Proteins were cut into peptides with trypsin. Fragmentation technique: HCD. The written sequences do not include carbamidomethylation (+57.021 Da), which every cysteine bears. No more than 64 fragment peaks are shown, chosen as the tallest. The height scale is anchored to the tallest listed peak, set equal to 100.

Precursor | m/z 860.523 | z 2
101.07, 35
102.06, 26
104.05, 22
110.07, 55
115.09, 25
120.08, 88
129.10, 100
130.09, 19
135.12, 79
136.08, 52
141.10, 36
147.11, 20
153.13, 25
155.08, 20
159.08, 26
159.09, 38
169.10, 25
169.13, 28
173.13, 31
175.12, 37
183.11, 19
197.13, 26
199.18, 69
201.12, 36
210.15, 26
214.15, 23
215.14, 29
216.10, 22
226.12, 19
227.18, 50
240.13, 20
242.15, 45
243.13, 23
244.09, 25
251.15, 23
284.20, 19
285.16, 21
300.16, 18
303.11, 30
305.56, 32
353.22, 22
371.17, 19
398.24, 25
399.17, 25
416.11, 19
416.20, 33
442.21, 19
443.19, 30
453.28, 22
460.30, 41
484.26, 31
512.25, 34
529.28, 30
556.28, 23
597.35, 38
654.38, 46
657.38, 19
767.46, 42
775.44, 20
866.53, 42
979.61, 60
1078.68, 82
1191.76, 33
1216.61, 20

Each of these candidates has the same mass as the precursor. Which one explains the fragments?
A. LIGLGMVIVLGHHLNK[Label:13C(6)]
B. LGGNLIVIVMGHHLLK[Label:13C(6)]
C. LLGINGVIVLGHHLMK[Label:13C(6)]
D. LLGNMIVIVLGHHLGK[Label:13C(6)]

Chosen: D (LLGNMIVIVLGHHLGK[Label:13C(6)]). Matching the b and y ions to the spectrum gives 4 for A, 1 for B, 3 for C and 14 for D.

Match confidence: 99%
Fragment matches:
y1	153.13
y2	210.15
y4	460.30
y5	597.35
y6	654.38
y7	767.46
y8	866.53
y9	979.61
y10	1078.68
y11	1191.76
b2	227.18
b3	284.20
b4	398.24
b5	529.28
y1-H2O	135.12
b5-NH3	512.25
a2	199.18
internal LGN	285.16
internal GNM	303.11
internal LGNM	416.20
immonium M	104.05
immonium H	110.07